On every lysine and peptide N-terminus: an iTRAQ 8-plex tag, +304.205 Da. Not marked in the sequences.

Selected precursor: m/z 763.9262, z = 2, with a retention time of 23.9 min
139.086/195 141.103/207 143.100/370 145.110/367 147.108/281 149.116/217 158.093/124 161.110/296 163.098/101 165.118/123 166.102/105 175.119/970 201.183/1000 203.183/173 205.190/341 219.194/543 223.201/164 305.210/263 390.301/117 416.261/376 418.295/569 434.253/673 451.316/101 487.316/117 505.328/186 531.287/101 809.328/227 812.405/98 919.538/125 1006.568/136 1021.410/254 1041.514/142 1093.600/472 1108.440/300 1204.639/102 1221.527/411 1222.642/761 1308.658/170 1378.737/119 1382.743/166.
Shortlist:
1. ESSGFTQVLVR	firm, 99%
PTMs: only the fixed ones; Theoretical neutral mass: 1525.8407 Da; Share of listed intensity explained: 26%; Bond coverage: 6 of 10; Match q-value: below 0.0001; Measured neutral mass: 1525.838 Da
Marked peaks:
mz,ion
158.093,y1-NH3
175.119,y1
305.210,tag ion
434.253,b1
812.405,b5
919.538,y8
1006.568,y9
1041.514,b7
1093.600,y10

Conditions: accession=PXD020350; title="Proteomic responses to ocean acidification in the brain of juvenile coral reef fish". Origin (species): Acanthochromis polyacanthus. The study examines how elevated CO2 (short-term, long-term developmental and inter-generational exposure) affects the brain proteome of 5-week-old juvenile spiny damselfish whose parents were either behaviourally sensitive or tolerant to elevated CO2. Pools of three brains per treatment and parental phenotype were labelled with iTRAQ 8-plex, giving two experiments (two family lines) each mixing four CO2 treatments for two parental phenotypes. Sample details: material: whole brain; time: juvenile, 5 weeks old; extract: protein, tryptic peptides, SCX fractionated; mixed channels: control and elevated CO2 (short-term, long-term, inter-generational) for sensitive and tolerant parental phenotypes. Cleaved with trypsin. The experiment used Q Exactive HF as its mass spectrometer.